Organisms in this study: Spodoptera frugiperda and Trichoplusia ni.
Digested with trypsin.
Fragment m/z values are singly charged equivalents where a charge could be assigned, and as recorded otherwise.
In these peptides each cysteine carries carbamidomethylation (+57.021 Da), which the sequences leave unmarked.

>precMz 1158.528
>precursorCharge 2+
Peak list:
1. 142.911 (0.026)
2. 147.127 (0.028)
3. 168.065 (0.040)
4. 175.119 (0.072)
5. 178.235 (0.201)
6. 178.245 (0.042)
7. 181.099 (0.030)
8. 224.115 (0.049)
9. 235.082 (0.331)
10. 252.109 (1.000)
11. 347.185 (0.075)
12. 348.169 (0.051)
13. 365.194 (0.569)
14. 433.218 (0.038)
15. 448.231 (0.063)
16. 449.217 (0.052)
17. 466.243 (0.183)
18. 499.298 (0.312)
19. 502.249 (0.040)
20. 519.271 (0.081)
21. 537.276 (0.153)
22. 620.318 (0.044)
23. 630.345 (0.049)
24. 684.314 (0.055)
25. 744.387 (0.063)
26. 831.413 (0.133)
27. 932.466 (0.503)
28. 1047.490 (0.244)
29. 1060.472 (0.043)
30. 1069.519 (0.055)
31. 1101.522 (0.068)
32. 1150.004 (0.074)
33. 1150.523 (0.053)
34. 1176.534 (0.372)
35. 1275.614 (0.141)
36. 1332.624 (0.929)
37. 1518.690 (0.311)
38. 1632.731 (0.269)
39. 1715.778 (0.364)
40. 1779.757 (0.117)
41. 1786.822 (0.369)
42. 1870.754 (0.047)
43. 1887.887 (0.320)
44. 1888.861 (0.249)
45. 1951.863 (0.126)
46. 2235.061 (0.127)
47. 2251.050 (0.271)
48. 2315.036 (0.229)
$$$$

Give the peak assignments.
y1 175.119 | a2 224.115 | b2-NH3 235.082 | b2 252.109 | b3-H2O 347.185 | b3-NH3 348.169 | b3 365.194 | b4-H2O 448.231 | b4-NH3 449.217 | b4 466.243 | y4 499.298 | b5-H2O 519.271 | b5 537.276 | b6-CH4SO 620.318 | y5 630.345 | b6 684.314 | y7 744.387 | y8 831.413 | y9 932.466 | y10 1047.490 | y20++ 1101.522 | p-NH3++ 1150.004 | y11 1176.534 | y12 1275.614 | y13 1332.624 | y14 1518.690 | y15 1632.731 | y16-CH4SO 1715.778 | y16 1779.757 | y17-CH4SO 1786.822 | y18 1951.863

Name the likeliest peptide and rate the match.
NHLTAM(ox)NWGVEDTSGGMPLNR
Confidence: 99%

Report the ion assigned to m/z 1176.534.
The ion y11 accounts for m/z 1176.534: the last 11 residues (EDTSGGMPLNR), charge 1+.

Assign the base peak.
m/z 252.109: b2, the first 2 residues (NH), charge 1+.

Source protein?
Galectin (LOC113507075, A0A7E5WXZ8, Trichoplusia ni), residues 71 to 91.